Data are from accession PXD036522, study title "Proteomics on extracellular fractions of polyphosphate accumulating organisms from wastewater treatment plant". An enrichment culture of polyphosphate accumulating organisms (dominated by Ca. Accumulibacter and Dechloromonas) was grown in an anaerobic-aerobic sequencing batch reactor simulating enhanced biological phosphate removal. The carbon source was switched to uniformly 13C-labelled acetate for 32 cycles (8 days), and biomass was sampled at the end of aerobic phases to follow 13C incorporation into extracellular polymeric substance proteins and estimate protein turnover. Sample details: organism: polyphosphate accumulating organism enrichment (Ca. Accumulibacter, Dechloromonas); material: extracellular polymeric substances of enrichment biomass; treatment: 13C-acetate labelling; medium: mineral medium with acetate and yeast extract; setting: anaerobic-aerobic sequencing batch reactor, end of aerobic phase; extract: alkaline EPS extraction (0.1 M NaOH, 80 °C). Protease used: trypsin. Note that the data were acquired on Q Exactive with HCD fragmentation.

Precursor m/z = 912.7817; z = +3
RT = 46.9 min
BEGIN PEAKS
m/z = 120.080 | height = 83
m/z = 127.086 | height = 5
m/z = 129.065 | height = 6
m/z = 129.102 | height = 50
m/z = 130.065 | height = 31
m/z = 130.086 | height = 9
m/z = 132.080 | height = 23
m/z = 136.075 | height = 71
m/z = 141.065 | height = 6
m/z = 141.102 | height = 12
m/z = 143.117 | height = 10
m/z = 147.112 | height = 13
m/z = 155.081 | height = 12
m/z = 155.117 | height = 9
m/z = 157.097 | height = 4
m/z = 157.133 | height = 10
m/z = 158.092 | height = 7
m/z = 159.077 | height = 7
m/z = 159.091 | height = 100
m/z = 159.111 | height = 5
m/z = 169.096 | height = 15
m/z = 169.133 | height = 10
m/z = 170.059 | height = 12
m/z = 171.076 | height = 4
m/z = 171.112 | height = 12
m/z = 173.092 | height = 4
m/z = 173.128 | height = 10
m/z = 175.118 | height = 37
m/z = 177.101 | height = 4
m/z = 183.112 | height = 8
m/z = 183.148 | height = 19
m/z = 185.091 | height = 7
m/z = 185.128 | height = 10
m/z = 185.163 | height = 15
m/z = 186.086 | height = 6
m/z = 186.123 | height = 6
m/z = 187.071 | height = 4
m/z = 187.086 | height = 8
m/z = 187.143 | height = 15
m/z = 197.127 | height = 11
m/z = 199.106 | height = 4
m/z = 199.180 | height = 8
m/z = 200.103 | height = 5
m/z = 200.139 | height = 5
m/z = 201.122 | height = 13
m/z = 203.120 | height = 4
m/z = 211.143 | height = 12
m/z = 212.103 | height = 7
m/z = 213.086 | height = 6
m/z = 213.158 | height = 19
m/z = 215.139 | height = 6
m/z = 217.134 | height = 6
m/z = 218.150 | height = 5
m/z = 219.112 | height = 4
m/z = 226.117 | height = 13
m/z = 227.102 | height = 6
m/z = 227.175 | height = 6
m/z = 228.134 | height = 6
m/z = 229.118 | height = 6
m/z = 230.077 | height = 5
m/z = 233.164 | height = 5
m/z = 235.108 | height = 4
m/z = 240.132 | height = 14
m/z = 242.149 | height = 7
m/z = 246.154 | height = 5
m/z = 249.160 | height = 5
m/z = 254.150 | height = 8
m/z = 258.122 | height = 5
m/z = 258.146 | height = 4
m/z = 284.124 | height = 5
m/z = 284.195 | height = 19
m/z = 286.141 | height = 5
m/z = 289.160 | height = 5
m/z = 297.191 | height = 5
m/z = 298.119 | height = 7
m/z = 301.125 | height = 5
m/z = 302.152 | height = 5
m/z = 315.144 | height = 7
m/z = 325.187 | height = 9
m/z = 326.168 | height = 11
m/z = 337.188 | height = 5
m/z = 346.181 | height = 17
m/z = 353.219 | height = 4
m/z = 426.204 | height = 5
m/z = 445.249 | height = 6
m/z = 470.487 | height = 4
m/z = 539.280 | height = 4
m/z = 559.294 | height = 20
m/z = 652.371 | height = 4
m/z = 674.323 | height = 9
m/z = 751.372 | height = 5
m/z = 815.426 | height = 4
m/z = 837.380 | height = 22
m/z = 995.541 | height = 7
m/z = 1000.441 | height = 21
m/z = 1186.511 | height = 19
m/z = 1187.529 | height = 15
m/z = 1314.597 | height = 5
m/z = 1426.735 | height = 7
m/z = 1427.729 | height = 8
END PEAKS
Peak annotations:
y1 +R 175.12
y3 +GG 289.16
y4 +G 346.18
y5 +V 445.25
y6 +N 559.29
y7 +D 674.32
y8 +Y 837.38
y9 +Y 1000.44
y10 +W 1186.51
y11 +Q 1314.60
b2 +IL 227.18
b3 +G 284.20
b10 995.54
y1-NH3 158.09
b7-H2O 652.37
a2 199.18
PAA internal 240.13
GTV internal 258.15
GEP internal 284.12
VGE internal 286.14
PIN(+0.98) internal 326.17
imm(Y) 136.08
imm(W) 159.09
Sequence: ILGTVGEPIN(+0.98)PAAWQWYYDNVGGGR as its M+2 isotope (prob. 85%)
PTMs: deamidation on N10 | Backbone bonds with an ion: 13 of 24 | Measured neutral mass: 2735.323 Da (M+2 peak) | Order taken from the database: T4-N10, P11-W14